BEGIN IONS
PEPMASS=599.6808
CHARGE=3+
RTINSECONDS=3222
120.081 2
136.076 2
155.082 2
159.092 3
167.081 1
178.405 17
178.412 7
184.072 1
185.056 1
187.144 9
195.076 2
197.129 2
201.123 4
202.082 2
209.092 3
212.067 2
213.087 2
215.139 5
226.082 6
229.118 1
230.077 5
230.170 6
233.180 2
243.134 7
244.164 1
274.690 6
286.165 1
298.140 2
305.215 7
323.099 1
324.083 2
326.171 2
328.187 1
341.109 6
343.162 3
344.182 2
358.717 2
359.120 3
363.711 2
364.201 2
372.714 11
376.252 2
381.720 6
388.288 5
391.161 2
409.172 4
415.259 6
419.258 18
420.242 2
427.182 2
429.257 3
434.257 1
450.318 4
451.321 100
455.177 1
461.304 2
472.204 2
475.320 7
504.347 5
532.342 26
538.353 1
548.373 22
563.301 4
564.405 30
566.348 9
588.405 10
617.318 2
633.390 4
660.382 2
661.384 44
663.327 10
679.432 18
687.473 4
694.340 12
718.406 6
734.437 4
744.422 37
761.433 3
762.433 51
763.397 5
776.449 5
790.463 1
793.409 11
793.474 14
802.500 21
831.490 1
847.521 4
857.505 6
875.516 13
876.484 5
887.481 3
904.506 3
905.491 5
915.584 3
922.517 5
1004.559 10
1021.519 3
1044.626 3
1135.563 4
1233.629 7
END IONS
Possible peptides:
  [TMTpro]-NLETLENDIK[TMTpro] [0.99]
Modified residues: a TMTpro tag on the N-terminus and a TMTpro tag on K10
Theoretical neutral mass: 1796.0177 Da
Mass error: +1.6 ppm
Bonds covered: 9 of 9
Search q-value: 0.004
Protein: Phosphatidylinositol 4-phosphate 3-kinase C2 domain-containing subunit alpha (PIK3C2A, O00443)
Cleavage: one end was not made by the enzyme
Ions assigned: 187.144 (internal TL-CO) | 197.129 (internal TL-H2O) | 201.123 (internal DI-CO) | 202.082 (internal ND-CO) | 215.139 (internal TL) | 229.118 (internal DI) | 230.077 (internal ND) | 243.134 (internal LE) | 305.215 (intact tag) | 326.171 (internal LET-H2O) | 341.109 (internal END-H2O) | 343.162 (internal NDI) | 344.182 (internal LET) | 359.120 (internal END) | 419.258 (b_1+) | 451.321 (y_1+) | 472.204 (internal LEND) | 504.347 (a_2+) | 532.342 (b_2+) | 564.405 (y_2+) | 633.390 (a_3+) | 661.384 (b_3+) | 679.432 (y_3+) | 734.437 (a_4+) | 744.422 (b_4-H2O+) | 762.433 (b_4+) | 776.449 (y_4-NH3+) | 793.474 (y_4+) | 847.521 (a_5+) | 857.505 (b_5-H2O+) | 875.516 (b_5+) | 904.506 (y_5-H2O+) | 905.491 (y_5-NH3+) | 922.517 (y_5+) | 1004.559 (b_6+) | 1233.629 (b_8+)

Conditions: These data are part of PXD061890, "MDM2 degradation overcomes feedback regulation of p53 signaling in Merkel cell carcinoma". The biological source of the sample is Homo sapiens. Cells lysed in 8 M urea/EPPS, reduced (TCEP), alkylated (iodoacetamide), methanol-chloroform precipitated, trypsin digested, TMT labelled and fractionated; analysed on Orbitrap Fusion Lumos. Protein digestion was performed with trypsin. The peptide ions were fragmented by HCD; the mass spectrometer was Orbitrap Fusion Lumos.